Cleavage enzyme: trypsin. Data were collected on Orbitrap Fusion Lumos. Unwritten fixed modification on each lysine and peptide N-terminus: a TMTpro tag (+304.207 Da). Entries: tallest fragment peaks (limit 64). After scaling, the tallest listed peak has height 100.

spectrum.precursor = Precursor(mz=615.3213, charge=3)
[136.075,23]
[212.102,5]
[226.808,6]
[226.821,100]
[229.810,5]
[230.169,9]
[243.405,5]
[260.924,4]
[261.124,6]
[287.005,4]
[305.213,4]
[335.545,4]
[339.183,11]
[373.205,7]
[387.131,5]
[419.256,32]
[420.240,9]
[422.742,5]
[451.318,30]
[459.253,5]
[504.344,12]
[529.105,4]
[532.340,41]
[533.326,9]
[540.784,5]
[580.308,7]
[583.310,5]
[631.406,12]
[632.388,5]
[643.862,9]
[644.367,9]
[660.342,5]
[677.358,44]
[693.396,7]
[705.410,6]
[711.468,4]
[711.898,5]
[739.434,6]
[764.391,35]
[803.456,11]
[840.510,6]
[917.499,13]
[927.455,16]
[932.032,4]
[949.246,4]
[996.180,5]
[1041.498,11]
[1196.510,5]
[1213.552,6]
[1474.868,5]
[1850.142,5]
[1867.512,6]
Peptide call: NLVGN[Deamidated]NYSPYLER
Match probability: 0.95
Theoretical neutral mass: 1842.9437 Da; Precursor mass error: -0.9 ppm; Share of listed intensity explained: 48%; Protein match: Adventurous gliding motility protein U (B9G79_14345, A0A1Z3NB59); Residues: 351-363; Observed mass: 1842.942 Da
Fragment ions:
- Imm-Y, 136.075
- int. PY, 261.124
- tag ion, 305.213
- y(5)++, 339.183
- b(1), 419.256
- a(2), 504.344
- b(2), 532.340
- y(4), 580.308
- b(3), 631.406
- y(5), 677.358
- y(6), 764.391
- b(5), 803.456
- b(6), 917.499
- y(7), 927.455
- y(8), 1041.498
- y(10)-NH3, 1196.510
- y(10), 1213.552